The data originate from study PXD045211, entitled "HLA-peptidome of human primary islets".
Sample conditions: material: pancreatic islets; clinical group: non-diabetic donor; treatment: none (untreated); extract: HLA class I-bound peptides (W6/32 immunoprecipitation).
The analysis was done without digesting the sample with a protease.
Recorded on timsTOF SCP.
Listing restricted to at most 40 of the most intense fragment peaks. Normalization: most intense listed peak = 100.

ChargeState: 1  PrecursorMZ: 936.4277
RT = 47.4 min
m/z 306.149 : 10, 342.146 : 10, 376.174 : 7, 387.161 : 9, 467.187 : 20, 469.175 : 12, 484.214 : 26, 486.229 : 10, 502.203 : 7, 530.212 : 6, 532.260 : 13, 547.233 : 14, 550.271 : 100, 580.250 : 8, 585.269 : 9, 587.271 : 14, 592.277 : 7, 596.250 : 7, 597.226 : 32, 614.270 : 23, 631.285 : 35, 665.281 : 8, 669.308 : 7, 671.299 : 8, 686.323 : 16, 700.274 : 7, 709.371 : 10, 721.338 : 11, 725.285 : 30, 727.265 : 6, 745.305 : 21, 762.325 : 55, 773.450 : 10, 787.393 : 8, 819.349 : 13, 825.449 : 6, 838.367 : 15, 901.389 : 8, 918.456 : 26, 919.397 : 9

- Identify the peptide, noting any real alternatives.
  {"SQGNPFMGV": "secure"}

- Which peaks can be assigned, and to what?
  550.271 [y(5)], 762.325 [b(7)], 631.285 [b(6)], 484.214 [b(5)], 745.305 [b(7)-NH3], 467.187 [b(5)-NH3], 819.349 [b(8)], 721.338 [y(7)], 306.149 [y(3)], 919.397 [p-NH3], 387.161 [b(4)], 376.174 [int(PFM)]

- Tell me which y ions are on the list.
  y3, y5 and y7.

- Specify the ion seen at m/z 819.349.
  You are looking at b(8) at m/z 819.349, which corresponds to the first 8 residues (SQGNPFMG), charge 1+.

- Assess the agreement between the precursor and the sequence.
  Compared with the calculated m/z (936.4244), the error amounts to +3.5 ppm.

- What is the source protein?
  Chromodomain-helicase-DNA-binding protein 8 (CHD8, Q9HCK8), residues 130 to 138.